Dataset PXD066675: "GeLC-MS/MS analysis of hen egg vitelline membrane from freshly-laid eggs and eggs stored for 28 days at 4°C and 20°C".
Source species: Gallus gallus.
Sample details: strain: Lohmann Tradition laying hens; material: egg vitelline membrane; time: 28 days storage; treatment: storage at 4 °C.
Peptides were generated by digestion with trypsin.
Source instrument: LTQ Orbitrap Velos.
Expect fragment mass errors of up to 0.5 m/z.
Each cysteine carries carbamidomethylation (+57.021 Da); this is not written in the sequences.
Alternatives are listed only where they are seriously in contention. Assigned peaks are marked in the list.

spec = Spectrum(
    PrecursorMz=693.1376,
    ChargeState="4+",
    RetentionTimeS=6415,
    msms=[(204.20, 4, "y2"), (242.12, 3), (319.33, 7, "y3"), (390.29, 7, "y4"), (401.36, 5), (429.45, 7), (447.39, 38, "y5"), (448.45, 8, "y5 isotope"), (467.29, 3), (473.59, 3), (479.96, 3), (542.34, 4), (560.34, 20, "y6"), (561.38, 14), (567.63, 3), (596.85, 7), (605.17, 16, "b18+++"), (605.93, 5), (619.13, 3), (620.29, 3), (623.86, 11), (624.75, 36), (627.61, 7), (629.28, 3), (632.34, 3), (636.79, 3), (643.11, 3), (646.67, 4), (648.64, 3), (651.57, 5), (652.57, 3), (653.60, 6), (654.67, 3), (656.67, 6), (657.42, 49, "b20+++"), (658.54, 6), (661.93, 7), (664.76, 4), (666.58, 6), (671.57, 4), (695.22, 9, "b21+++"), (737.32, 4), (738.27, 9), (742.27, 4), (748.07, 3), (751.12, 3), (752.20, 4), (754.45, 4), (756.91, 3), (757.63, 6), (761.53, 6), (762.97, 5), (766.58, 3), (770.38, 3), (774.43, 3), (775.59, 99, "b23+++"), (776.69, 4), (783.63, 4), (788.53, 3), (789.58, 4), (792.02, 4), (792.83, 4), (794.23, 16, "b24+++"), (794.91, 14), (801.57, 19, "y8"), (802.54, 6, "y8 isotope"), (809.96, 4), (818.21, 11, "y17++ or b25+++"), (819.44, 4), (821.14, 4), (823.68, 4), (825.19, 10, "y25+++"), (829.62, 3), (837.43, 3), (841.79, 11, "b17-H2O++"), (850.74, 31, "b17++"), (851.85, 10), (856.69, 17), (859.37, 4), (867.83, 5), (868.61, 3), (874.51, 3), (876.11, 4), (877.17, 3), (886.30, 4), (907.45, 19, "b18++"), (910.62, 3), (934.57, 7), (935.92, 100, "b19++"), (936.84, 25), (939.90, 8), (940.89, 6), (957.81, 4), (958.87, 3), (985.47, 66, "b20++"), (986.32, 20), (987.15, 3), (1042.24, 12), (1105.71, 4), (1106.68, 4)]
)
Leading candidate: AKPQDNVVVSPHGIASVLGVLQLGADGK (0.99)
Mods: none; Molecular formula: C122H205N35O38; Calculated monoisotopic mass: 2768.5185 Da; Precursor error: +1.0 ppm; Explained intensity: 55%; Backbone bonds with an ion: 11 of 27; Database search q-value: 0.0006; Neutral mass: 2768.521 Da; Residues the ladder does not order: A1-P3, Q4-V17, G27-K28